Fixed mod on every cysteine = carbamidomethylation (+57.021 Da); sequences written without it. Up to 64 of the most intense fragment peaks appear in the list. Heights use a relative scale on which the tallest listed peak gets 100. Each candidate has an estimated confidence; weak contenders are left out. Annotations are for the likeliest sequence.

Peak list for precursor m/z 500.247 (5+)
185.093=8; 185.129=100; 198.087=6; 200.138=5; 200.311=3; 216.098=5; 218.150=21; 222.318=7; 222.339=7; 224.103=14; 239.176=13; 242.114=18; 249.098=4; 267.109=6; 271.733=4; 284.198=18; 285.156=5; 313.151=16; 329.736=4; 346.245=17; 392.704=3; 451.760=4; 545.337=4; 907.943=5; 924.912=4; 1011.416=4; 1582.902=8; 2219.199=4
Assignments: 218.150 is y2 +AK | 346.245 is y3 +K | 451.760 is y8++ | 185.129 is b2 +AI | 284.198 is b3 +V | 200.138 is y2-H2O | 185.093 is internal PS | 198.087 is internal SGA-H2O | 216.098 is internal SGA | 224.103 is internal PSG-H2O | 242.114 is internal PSG | 249.098 is internal HE-H2O | 267.109 is internal HE | 313.151 is internal PSGA
Ranked matches: {"AIVPSGASTGQHEACELRDGDKAK": "good"}
Modified residues: only the fixed ones; Calculated monoisotopic mass: 2496.2027 Da; Protein's organism: Verticillium dahliae; Precursor neutral mass: 2496.199 Da; Residues whose order the peaks leave open: A1-I2, P4-E16, L17-D21, A23-K24

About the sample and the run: The sample is from Verticillium dahliae JR2. The sample: strain: JR2; material: mycelium; medium: potato dextrose medium; time: 5 days growth; extract: GFP-Trap pull-down eluate. Proteins were cut into peptides with trypsin. Source instrument: Q Exactive HF. Fragment peaks have been charge-reduced to 1+ wherever their charge could be determined.